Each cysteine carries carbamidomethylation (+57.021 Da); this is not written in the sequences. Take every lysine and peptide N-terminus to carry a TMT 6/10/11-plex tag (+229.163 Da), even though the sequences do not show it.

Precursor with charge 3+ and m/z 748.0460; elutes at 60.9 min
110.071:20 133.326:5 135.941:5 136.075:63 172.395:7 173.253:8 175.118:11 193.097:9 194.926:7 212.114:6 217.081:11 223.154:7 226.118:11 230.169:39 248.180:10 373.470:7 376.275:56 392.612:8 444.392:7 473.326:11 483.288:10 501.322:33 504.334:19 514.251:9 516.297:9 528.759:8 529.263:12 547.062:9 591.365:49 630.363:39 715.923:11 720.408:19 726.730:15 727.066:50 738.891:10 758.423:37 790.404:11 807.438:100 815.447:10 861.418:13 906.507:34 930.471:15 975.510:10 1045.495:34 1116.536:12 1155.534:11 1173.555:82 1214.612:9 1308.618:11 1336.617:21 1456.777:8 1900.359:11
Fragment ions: 376.28 y1+; 504.33 y2+; 591.37 y3+; 720.41 y4+; 807.44 y5+; 906.51 y6+; 501.32 b3+; 630.36 b4+; 758.42 b5+; 815.45 b6+; 930.47 b7+; 1045.50 b8+; 1116.54 b9+; 1173.56 b10+; 1336.62 b11+; 473.33 a3+; 1308.62 a11+; 217.08 internal-SE; 136.08 imm Y; 230.17 whole tag
Likeliest peptide: TGIEQGN(deam)DAGYVSESQK
Assignment confidence: 0.99
Precursor mass error: -0.2 ppm
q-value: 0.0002
Source protein: enoyl-CoA hydratase (HADHA, A0ABI7XMS2)
Species: Felis catus
Measured neutral mass: 2241.116 Da
Order taken from the database: T1-I3

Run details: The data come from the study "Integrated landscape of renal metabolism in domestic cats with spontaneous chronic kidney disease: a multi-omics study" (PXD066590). The sample was taken from Felis catus. Conditions of this sample: material: kidney cortex. The digestion used trypsin. For these measurements the instrument was Orbitrap Fusion Lumos.